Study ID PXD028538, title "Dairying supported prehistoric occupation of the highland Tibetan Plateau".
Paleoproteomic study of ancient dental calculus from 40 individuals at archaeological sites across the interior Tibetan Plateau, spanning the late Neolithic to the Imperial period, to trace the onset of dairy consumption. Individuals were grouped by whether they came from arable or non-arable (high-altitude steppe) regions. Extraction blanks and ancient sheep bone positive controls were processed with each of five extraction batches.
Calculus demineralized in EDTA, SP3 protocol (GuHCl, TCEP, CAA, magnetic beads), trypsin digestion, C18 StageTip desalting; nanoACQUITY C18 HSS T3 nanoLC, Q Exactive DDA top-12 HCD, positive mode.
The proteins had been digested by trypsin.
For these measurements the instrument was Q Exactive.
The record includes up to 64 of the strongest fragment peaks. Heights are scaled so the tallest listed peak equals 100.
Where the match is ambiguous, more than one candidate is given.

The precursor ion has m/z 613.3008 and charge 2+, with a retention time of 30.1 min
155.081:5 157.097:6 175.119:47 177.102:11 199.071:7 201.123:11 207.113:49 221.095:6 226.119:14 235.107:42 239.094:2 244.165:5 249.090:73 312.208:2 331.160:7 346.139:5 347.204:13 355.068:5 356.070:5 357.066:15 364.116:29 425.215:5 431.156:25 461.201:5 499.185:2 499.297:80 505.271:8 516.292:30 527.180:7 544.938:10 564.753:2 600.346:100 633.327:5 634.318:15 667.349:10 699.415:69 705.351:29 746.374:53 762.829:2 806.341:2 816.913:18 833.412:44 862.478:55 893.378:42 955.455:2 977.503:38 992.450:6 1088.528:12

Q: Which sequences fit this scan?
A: M[+15.9949]TDYVTPAGVR
Estimated probability: 0.98

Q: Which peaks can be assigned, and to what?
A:
* 157.097 = int. GV
* 175.119 = y1
* 201.123 = int. VT
* 221.095 = a2
* 226.119 = int. PAG
* 249.090 = b2
* 364.116 = b3
* 499.185 = a4
* 499.297 = y5
* 527.180 = b4
* 600.346 = y6
* 699.415 = y7
* 806.341 = b7-H2O
* 862.478 = y8
* 977.503 = y9

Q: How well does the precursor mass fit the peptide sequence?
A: Calc. m/z 613.2977, error +5.0 ppm.

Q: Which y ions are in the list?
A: y1, y5, y6, y7, y8 and y9.

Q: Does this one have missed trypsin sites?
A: It has none.